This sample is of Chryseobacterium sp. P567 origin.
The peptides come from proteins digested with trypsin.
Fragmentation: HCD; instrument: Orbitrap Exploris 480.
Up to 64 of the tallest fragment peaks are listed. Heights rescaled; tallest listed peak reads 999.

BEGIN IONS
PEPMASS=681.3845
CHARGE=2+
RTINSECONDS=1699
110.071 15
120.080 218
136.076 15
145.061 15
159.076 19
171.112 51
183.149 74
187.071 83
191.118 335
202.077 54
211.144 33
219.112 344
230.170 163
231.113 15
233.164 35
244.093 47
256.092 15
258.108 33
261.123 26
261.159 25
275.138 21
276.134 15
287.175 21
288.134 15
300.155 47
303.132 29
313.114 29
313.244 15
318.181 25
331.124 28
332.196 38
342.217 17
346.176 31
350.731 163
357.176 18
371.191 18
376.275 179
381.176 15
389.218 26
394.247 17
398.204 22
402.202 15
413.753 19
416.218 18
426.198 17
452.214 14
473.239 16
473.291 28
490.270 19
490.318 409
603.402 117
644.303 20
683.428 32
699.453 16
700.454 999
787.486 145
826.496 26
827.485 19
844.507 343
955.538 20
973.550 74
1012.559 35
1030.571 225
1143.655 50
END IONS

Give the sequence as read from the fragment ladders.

The precursor m/z of 681.3845 at charge 2+ translates to a neutral mass of 1360.754 Da.

For the y series, read from the C-terminus and start from water plus a proton (19.018):
y1 376.275: +357.257 = K(+229.16)
y2 490.318: +114.043 = N
y3 603.402: +113.084 = L/I
y4 700.454: +97.052 = P
y5 787.486: +87.032 = S
y6 844.507: +57.021 = G
y7 973.550: +129.043 = E
y8 1030.571: +57.021 = G
y9 1143.655: +113.084 = L/I
From the final y ion to the full peptide (MH+): 218.11 = a gap that could be A + F

From the N-terminus, the b series, with one proton (1.007) as its origin:
b2 219.112: +218.105 = a gap that could be A + F
b3 332.196: +113.084 = L/I
b4 389.218: +57.022 = G

Result: (218.105 Da)LGEGSPLNK(tmt), incomplete where a mass is shown. L = Leu or Ile.

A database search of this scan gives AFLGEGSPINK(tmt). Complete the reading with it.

AF weighs 218.106, for the gap of 218.105.
Its calculated mass is 1360.755 Da, and the precursor gives 1360.754.

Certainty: 0.99
Peaks accounted for: 376.28 is y1, 490.32 is y2, 603.40 is y3, 700.45 is y4, 787.49 is y5, 394.25 is y5(2+), 844.51 is y6, 973.55 is y7, 1030.57 is y8, 1143.66 is y9, 219.11 is b2, 332.20 is b3, 389.22 is b4, 473.29 is y2-NH3, 683.43 is y4-NH3, 826.50 is y6-H2O, 827.49 is y6-NH3, 413.75 is y6-H2O(2+), 955.54 is y7-H2O, 1012.56 is y8-H2O, 644.30 is b7-H2O, 191.12 is a2, 145.06 is int(GS), 159.08 is int(GE-CO), 171.11 is int(LG), 183.15 is int(PI-CO), 187.07 is int(GE), 211.14 is int(PI), 233.16 is int(FL-CO), 244.09 is int(GEG), 261.16 is int(FL), 300.16 is int(LGE), 318.18 is int(FLG), 331.12 is int(GEGS), 357.18 is int(LGEG), 120.08 is immonium F, 230.17 is tag ion